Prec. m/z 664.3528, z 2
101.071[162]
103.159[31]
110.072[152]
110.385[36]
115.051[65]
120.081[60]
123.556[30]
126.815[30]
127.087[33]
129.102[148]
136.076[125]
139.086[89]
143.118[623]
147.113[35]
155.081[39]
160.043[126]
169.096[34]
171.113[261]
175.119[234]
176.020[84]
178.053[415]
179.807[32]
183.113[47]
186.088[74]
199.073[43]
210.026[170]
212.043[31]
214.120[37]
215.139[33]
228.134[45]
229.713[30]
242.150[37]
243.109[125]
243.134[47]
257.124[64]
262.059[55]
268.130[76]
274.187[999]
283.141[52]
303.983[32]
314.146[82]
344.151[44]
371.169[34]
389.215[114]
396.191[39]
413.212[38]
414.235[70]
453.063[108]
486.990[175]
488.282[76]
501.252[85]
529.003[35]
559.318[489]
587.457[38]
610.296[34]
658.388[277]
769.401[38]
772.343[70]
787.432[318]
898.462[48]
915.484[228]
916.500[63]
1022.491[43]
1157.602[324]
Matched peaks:
y1 +R: 175.119
y2 +V: 274.187
y3 +D: 389.215
y4 +V: 488.282
y5 +A: 559.318
y6 +V: 658.388
y7 +E: 787.432
y8 +Q: 915.484
b2 +AV: 171.113
b3 +G: 228.134
b5 +GQ: 413.212
y8-17: 898.462
b5-17: 396.191
a2: 143.118
internal-GG: 115.051
internal-GQ: 186.088
internal-VGG: 214.120
internal-GGQ: 243.109
internal-QQ: 257.124
internal-GQQ: 314.146
internal-GGQQ: 371.169
imm. Q: 101.071
Proposed sequence: AVGGQQEVAVDVR, probability 0.85; alternatively AVGGQQEIGVDVR, probability 0.15
Different peptides fit this precursor.
Modified residues: none
Chemical formula: C55H94N18O20
Monoisotopic mass: 1326.6892 Da
Share of listed intensity explained: 57%
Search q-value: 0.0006
Neutral mass: 1326.691 Da
Order not shown by the fragments: A1-V2, G4-Q5

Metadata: Cleaved with trypsin. Instrument = Orbitrap Fusion. Processing: isotope clusters collapsed and converted to charge 1; other peaks left as measured.